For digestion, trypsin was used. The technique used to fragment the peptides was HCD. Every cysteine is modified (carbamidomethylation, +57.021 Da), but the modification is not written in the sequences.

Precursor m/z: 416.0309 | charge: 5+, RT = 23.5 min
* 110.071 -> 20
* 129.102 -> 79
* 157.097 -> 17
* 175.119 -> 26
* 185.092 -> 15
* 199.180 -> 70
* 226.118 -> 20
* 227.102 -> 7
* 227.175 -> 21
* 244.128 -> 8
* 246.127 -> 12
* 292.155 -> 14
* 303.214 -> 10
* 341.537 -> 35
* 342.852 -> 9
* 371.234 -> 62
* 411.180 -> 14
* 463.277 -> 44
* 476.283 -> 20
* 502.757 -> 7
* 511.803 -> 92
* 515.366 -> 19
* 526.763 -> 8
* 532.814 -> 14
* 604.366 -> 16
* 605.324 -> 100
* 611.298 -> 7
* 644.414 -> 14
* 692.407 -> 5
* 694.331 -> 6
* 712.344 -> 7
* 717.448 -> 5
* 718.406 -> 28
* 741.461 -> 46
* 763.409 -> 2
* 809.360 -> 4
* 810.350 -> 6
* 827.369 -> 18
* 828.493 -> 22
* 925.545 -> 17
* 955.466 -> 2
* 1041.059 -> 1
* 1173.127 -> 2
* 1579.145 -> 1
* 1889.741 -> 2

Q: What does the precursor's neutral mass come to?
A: Subtract 1.00728 from the m/z and multiply the result by 5: 2075.118 Da.

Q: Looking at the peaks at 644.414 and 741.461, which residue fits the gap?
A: gap=97.047; residue=proline (P); residue mass=97.053

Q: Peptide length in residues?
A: 18 residues in total.

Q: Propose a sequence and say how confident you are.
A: CLHSLTDKVPPSPELVKR
Estimated confidence: confident, 99%
Other possibilities: none

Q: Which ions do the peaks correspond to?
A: 110.071 Imm-H | 157.097 PS-CO internal | 175.119 y1 | 185.092 PS internal | 227.102 PE internal | 244.128 DK internal | 246.127 a2 | 303.214 y2 | 341.537 y9 3+ | 371.234 y6 2+ | 411.180 b3 | 463.277 y8 2+ | 511.803 y9 2+ | 515.366 y4 | 611.298 b5 | 644.414 y5 | 694.331 b6-H2O | 712.344 b6 | 741.461 y6 | 809.360 b7-H2O | 827.369 b7 | 828.493 y7 | 925.545 y8 | 955.466 b8

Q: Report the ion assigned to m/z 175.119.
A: m/z 175.119 is assigned as y1, that is, the last residue (R), charge 1+.

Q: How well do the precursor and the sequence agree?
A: The calculated m/z equals 416.0312; accordingly, the error equals -0.8 ppm.

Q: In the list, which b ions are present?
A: b3, b5, b6, b7 and b8.

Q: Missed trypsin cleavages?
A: Cleavage did not occur after K8 and K17; the total is 2.